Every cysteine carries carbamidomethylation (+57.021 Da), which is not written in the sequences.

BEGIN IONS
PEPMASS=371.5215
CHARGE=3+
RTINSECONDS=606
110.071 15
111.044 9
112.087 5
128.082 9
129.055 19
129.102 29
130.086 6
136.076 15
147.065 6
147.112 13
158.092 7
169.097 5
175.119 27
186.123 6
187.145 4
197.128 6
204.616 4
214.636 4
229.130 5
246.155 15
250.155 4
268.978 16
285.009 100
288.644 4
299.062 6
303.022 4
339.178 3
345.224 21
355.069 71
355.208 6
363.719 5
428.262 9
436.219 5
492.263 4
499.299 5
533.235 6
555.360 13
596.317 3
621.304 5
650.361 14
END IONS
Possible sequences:
  KGSYNAM[Oxidation]VAR (99%)
Theoretical neutral mass: 1111.5444 Da | Precursor error: -1.6 ppm | Backbone bonds with an ion: 6 of 9 | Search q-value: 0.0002 | Precursor neutral mass: 1111.543 Da
Marked peaks:
175.12  y1
345.22  y3
246.16  y2
136.08  immonium Y
428.26  y4-CH4SO
158.09  y1-NH3
533.24  b5-NH3
186.12  b2
229.13  y2-NH3
499.30  y5-CH4SO
112.09  immonium R-NH3
169.10  b2-NH3
436.22  b4
621.30  b6
492.26  y4
339.18  y6++

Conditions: Protease for the digest: trypsin. The mass spectrometer used was Q Exactive, with HCD as the fragmentation method.